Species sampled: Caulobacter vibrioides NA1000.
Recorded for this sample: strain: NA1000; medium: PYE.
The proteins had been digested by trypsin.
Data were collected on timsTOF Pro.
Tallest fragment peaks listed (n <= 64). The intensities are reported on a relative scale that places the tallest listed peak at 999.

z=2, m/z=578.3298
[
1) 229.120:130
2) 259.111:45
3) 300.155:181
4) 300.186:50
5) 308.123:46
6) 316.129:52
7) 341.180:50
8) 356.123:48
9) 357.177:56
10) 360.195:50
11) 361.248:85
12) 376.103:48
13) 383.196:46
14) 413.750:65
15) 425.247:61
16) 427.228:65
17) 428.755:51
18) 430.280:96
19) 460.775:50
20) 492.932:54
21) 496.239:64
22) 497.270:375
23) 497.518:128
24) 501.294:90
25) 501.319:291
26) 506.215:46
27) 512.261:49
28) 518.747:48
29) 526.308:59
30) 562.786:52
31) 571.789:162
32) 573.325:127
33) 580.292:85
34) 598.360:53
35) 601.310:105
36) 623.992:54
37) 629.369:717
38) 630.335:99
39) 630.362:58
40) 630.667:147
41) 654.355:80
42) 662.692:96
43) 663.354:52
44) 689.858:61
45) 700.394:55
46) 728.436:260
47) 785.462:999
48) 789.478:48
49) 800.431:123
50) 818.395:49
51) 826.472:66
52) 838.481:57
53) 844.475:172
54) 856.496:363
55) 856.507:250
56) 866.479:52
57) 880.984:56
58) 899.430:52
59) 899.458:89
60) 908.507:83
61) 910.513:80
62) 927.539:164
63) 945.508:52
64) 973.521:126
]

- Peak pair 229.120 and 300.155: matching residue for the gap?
  A gap of 71.035 fits alanine (A), residue mass 71.037.

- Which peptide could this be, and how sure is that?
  {"DLAAGVQAAIAR": 0.99}

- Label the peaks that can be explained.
  229.120 (b2) | 300.155 (b3) | 428.755 (y9^2) | 430.280 (y4) | 501.319 (y5) | 629.369 (y6) | 728.436 (y7) | 785.462 (y8) | 856.496 (y9) | 910.513 (b10) | 927.539 (y10)

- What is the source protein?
  tRNA N6-adenosine threonylcarbamoyltransferase (tsaD, Q9ABZ9), residues 244 to 255.

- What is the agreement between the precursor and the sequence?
  Calc. m/z 578.3277, error +3.7 ppm.